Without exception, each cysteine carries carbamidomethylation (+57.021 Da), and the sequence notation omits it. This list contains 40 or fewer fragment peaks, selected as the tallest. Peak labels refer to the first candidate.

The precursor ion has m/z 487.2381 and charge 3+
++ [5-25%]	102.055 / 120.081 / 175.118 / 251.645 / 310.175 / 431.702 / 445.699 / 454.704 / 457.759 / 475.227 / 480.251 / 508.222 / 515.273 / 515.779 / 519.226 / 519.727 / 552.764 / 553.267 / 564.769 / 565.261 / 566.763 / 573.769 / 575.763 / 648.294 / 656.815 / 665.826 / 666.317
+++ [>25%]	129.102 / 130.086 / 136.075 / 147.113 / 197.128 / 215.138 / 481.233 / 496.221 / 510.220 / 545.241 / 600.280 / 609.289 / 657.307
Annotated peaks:
147.113 → y1 +K
310.175 → y2 +Y
573.769 → y9(2+)
609.289 → y10(2+) +A
665.826 → y11(2+) +L
129.102 → y1-H2O
130.086 → y1-NH3
508.222 → y8-H2O(2+)
564.769 → y9-H2O(2+)
565.261 → y9-NH3(2+)
600.280 → y10-H2O(2+)
102.055 → a1
215.138 → a2
481.233 → parent-H2O(3+)
136.075 → Imm-Y
Candidate peptides:
1. ELAIQVSEELYK + a calcium ion in place of two protons (+37.947 Da) (site open), unlikely
Precursor neutral mass: 1458.692 Da

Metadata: Origin (species): Bacillus atrophaeus ATCC 9372. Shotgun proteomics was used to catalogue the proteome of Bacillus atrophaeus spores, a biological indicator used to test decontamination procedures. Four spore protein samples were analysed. Recorded for this sample: strain: ATCC 9372; material: spores; extract: SDS-PAGE single band, trypsin digest. Proteins were subjected to digestion with trypsin. Measured on Q Exactive HF.